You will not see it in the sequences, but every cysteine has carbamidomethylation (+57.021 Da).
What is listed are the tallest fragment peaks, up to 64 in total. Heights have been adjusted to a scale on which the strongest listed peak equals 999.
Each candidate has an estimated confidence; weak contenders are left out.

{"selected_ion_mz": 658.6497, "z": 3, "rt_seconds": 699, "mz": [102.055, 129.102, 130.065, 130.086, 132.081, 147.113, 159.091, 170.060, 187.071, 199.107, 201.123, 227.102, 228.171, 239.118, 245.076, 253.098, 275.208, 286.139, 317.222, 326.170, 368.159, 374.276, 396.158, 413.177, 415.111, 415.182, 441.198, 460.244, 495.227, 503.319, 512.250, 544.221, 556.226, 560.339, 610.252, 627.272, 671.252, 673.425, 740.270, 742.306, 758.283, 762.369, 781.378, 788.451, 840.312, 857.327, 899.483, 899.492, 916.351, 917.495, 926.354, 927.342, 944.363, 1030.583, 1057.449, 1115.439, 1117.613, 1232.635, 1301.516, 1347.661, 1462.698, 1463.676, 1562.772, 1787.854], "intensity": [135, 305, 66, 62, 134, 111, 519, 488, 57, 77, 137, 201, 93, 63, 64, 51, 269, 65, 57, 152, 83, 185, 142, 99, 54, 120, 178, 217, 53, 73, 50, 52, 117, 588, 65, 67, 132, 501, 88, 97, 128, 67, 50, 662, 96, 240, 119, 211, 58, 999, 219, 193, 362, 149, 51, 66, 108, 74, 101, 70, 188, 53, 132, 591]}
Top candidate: WPEVDDDSIEDLGEVKK
P(correct): 0.99
Mods: none; Molecular formula: C86H132N20O33; Monoisotopic mass: 1972.9266 Da; Share of listed intensity explained: 76%; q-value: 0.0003; Neutral mass: 1972.927 Da
Peak labels: 102.055 immonium E, 129.102 y1-H2O, 130.086 y1-NH3, 147.113 y1, 159.091 immonium W, 187.071 internal GE, 199.107 internal PE-CO, 201.123 internal SI, 227.102 internal PE, 228.171 internal VK, 245.076 internal ED, 275.208 y2, 286.139 internal DLG, 326.170 internal PEV, 374.276 y3, 413.177 b3, 415.182 internal EDLG, 441.198 internal PEVD, 503.319 y4, 512.250 b4, 556.226 internal PEVDD, 560.339 y5, 627.272 b5, 671.252 internal PEVDDD, 673.425 y6, 742.306 b6, 781.378 y14++, 788.451 y7, 857.327 b7, 899.483 y8-H2O, 917.495 y8, 926.354 b8-H2O, 944.363 b8, 1030.583 y9, 1057.449 b9, 1117.613 y10, 1232.635 y11, 1301.516 b11, 1347.661 y12, 1462.698 y13, 1787.854 y16

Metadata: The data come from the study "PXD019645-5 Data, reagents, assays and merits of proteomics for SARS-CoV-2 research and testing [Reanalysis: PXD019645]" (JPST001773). Cell lysate digested and fractionated offline (about 48 fractions); fractions analysed by LC-MS/MS on an Orbitrap Fusion Lumos, processed with MaxQuant. The enzyme used for digestion was trypsin. Source instrument: Orbitrap Fusion Lumos.